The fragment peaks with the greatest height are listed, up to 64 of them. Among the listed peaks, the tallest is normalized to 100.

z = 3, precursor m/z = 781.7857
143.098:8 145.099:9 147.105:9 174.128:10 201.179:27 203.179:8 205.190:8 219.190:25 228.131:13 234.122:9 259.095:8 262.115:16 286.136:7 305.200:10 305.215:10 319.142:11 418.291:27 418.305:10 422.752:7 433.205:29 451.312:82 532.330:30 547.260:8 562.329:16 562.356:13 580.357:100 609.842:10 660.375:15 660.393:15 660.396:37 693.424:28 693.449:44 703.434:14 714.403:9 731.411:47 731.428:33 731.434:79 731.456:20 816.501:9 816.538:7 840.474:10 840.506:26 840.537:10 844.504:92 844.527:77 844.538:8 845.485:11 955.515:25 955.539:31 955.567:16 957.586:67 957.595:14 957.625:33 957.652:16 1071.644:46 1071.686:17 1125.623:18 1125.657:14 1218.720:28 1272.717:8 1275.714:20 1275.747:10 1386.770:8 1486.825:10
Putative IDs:
1. (itraq8)-LNQALINFGLDFLEK(itraq8)	confident
Intensity explained: 51%
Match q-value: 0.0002
Order not shown by the fragments: none
Ions assigned: 451.312 is y1 | 580.357 is y2 | 693.449 is y3 | 840.506 is y4 | 955.539 is y5 | 1125.657 is y7 | 1272.717 is y8 | 1386.770 is y9 | 418.291 is b1 | 532.330 is b2 | 660.396 is b3 | 731.434 is b4 | 844.527 is b5 | 957.595 is b6 | 1071.644 is b7 | 1218.720 is b8 | 1275.747 is b9 | 562.356 is y2-18 | 714.403 is b4-17 | 1486.825 is b11-17 | 703.434 is a4 | 319.142 is internal-NFG | 433.205 is internal-FGLD | 305.215 is cleaved tag

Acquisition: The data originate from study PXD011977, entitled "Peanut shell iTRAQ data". Taxonomy: Arachis hypogaea. Conditions of this sample: run type: fraction series; material: shell; extract: high-pH reversed-phase peptide fraction; itraq channels: mixed treatment conditions. enzyme=trypsin. Instrument | TripleTOF 5600.